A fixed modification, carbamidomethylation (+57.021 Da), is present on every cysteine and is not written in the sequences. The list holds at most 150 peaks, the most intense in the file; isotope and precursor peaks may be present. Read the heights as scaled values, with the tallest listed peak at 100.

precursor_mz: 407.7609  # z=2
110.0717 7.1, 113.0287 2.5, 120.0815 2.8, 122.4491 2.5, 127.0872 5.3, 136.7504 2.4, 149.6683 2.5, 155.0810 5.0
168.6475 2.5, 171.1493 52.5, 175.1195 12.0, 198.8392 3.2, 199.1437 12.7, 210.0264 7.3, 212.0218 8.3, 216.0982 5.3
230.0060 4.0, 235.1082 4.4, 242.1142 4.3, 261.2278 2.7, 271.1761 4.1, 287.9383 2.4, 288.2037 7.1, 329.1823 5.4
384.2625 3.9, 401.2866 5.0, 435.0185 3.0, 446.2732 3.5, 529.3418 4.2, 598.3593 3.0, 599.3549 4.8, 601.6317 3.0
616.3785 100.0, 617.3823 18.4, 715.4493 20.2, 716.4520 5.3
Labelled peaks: 175.1195 y1 | 288.2037 y2 | 401.2866 y3 | 529.3418 y4 | 616.3785 y5 | 715.4493 y6 | 199.1437 b2 | 271.1761 y2-NH3 | 384.2625 y3-NH3 | 598.3593 y5-H2O | 599.3549 y5-NH3 | 171.1493 a2 | 216.0982 internal SQ | 329.1823 internal SQL | 617.3823 y5 M+1 | 716.4520 y6 M+1
Suggested sequence: VVSQLLR, probability 98%
Modified residues: none
Elemental formula: C36H67N11O10
Theoretical neutral mass: 813.5072 Da
Precursor error: +0.0 ppm
Bonds covered: 6 of 6
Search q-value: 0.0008
Residues whose order the peaks leave open: none

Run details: Proteins were subjected to digestion with trypsin. How were the spectra acquired? On Q Exactive, using HCD.